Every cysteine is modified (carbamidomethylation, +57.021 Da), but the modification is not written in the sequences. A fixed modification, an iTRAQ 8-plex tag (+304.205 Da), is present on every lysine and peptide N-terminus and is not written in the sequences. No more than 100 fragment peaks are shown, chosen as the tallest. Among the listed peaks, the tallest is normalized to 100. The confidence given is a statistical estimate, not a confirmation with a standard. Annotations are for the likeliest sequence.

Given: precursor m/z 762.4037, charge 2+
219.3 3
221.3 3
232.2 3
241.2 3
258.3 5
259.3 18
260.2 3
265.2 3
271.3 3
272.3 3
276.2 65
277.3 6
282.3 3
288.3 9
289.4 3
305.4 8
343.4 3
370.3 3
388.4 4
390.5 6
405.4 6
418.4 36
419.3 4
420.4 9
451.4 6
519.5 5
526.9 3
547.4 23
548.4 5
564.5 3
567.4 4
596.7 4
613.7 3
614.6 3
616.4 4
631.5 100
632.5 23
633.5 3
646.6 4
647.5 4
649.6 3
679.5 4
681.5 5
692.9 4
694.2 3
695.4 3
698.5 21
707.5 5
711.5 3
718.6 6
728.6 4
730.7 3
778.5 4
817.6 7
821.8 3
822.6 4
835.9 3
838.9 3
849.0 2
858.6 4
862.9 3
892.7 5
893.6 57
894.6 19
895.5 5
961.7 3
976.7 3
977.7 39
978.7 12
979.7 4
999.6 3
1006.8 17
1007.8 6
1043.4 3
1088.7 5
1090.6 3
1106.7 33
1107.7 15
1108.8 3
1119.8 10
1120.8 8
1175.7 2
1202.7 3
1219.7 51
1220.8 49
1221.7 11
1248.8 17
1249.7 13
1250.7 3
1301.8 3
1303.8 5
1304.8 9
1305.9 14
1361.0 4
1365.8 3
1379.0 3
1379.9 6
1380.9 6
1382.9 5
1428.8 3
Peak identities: y2-H2O (258.3), y2-NH3 (259.3), y2 (276.2), y3-NH3 (388.4), a1 (390.5), y3 (405.4), b1 (418.4), b1 13C (419.3), a2 (519.5), b2 (547.4), b2 13C (548.4), y5-NH3 (614.6), y5 (631.5), y5 13C (632.5), a3 (679.5), b3 (707.5), y6-H2O (728.6), b4 (778.5), y7 (817.6), b5 (893.6), b5 13C (894.6), y8 (977.7), y8 13C (978.7), b6 (1006.8), b6 13C (1007.8), y9-H2O (1088.7), y9 (1106.7), y9 13C (1107.7), b7 (1119.8), b7 13C (1120.8), b8 (1248.8), b8 13C (1249.7)
Possible identities:
- LECADLLETR (prob. 0.99)
Molecular formula: C57[13C]7H110N17[15N]O22S | Calculated monoisotopic mass: 1522.7968 Da | Intensity explained: 60% | Bond coverage: 8 of 9 | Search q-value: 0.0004 | Order not shown by the fragments: T9-R10

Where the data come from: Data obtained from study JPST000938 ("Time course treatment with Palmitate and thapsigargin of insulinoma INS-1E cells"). Source organism: Rattus rattus. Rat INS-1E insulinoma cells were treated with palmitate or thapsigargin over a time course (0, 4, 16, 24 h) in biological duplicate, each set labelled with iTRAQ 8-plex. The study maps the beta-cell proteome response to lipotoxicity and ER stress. Proteins digested, iTRAQ 8-plex labelled, pooled, fractionated by liquid chromatography (fractions each run separately), analysed by LC-MS/MS on LTQ Orbitrap Velos. Sample details: material: INS-1E insulinoma cells; strain: INS-1E. For digestion, trypsin was used. Fragmentation by CID; spectra measured on LTQ Orbitrap Velos. The fragment scans are low resolution (about ±0.5 m/z).